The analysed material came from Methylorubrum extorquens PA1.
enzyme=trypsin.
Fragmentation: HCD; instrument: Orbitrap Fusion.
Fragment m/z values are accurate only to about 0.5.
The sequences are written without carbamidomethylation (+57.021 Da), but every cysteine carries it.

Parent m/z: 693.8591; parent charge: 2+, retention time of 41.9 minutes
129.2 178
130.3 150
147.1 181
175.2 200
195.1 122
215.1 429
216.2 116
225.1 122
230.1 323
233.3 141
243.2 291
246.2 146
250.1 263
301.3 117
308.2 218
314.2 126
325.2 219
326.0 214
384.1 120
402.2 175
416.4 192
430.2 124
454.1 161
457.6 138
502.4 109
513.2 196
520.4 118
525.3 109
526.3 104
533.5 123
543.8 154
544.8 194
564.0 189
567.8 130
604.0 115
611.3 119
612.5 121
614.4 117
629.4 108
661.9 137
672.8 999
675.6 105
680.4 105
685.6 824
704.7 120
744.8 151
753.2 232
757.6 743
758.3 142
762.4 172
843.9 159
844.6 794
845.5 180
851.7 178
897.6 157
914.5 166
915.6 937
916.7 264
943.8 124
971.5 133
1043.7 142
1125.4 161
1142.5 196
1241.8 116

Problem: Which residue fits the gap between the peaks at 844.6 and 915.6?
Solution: For a gap of 71.0, the match is alanine (A), with residue mass 71.0.

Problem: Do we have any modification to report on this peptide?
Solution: The answer is no.

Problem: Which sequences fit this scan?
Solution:
* ELTQASPEELAAK 0.99

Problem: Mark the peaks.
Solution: 147.1 [y1 +K]; 402.2 [y4 +LAA]; 757.6 [y7 +PEE]; 844.6 [y8 +S]; 915.6 [y9 +A]; 1043.7 [y10 +Q]; 629.4 [y12++ +LT]; 243.2 [b2 +EL]; 129.2 [y1-H2O]; 897.6 [y9-H2O]; 225.1 [b2-H2O]; 525.3 [b5-H2O]; 215.1 [a2]; 845.5 [y8 13C]; 916.7 [y9 13C]